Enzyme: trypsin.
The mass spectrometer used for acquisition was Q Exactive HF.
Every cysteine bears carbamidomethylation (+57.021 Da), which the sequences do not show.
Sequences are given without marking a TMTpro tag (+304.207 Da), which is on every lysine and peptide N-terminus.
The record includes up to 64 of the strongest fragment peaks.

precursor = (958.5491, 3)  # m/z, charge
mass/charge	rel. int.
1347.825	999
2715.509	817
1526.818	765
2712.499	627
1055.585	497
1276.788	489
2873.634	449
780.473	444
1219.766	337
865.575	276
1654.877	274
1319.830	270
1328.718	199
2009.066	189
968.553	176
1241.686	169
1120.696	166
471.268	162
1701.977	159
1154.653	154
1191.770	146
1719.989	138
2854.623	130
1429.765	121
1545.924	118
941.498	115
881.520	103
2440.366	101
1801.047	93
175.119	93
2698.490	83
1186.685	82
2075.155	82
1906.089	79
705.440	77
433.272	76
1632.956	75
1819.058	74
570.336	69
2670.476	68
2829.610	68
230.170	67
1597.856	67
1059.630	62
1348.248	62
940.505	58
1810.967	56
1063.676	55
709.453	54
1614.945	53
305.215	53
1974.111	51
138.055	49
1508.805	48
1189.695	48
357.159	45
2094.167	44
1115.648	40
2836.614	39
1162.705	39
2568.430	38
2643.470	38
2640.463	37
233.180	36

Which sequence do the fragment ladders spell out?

The 3+ precursor ion, m/z 958.5491, has neutral mass 2872.625 Da.

y-ion ladder, read starting at the C-terminus, from H2O plus a proton (19.018):
y1 175.119: +156.101 = R
y 471.268: +296.149 = a gap that this step does not resolve
y 570.336: +99.068 = V
y 780.473: +210.137 = a mass that would fit L/I + P
y 881.520: +101.047 = T
y 968.553: +87.033 = S
y 1055.585: +87.032 = S
y 1154.653: +99.068 = V
y 1241.686: +87.033 = S
y 1328.718: +87.032 = S
y 1429.765: +101.047 = T
y 1526.818: +97.053 = P
y 1597.856: +71.038 = A
y 1654.877: +57.021 = G
y 1810.967: +156.090 = a mass that would fit R, or G + V
y 2009.066: +198.099 = a mass that would fit P + T
Last y ion to whole peptide (MH+): 864.57 = a mass that would fit K(+304.21) + Q, after taking off the terminal +304.21

Beginning at a proton (1.007), read the b ions from the N-terminus:
b1 433.272: +432.265 = Q with the terminal +304.21
b2 865.575: +432.303 = K(+304.21)
b4 1063.676: +198.101 = a mass that would fit P + T
b5 1120.696: +57.020 = G
b6 1219.766: +99.070 = V
b7 1276.788: +57.022 = G
b8 1347.825: +71.037 = A
b10 1545.924: +198.099 = a mass that would fit P + T
b11 1632.956: +87.032 = S
b12 1719.989: +87.033 = S
b13 1819.058: +99.069 = V
b14 1906.089: +87.031 = S
b16 2094.167: +188.078 = a mass that would fit G + M, or S + T

These steps get as far as QK[198.101 Da]GVGAPTSSVSST[210.137 Da]V[296.149 Da]R, leaving the gaps open.

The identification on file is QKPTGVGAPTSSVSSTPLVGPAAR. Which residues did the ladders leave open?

- PT: calculated 198.100, observed 198.101
- PL: calculated 210.137, observed 210.137
- GPAA: calculated 296.148, observed 296.149
Peptide mass: 2872.627 Da (calculated).

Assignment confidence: 99%
Identified fragments:
* 1347.83 = b8
* 1526.82 = y16
* 1055.59 = y11
* 1276.79 = b7
* 2873.63 = precursor
* 780.47 = y8
* 1219.77 = b6
* 865.58 = b2
* 1654.88 = y18
* 1319.83 = a8
* 1328.72 = y14
* 2009.07 = y22
* 968.55 = y10
* 1241.69 = y13
* 1120.70 = b5
* 471.27 = y5
* 1701.98 = b12-H2O
* 1154.65 = y12
* 1191.77 = a6
* 1719.99 = b12
* 1429.77 = y15
* 1545.92 = b10
* 881.52 = y9
* 1801.05 = b13-H2O
* 175.12 = y1
* 1906.09 = b14
* 433.27 = b1
* 1632.96 = b11
* 1819.06 = b13
* 570.34 = y6
* 1597.86 = y17
* 1810.97 = y20
* 1063.68 = b4
* 1614.95 = b11-H2O
* 305.22 = intact tag
* 1508.81 = y16-H2O
* 2094.17 = b16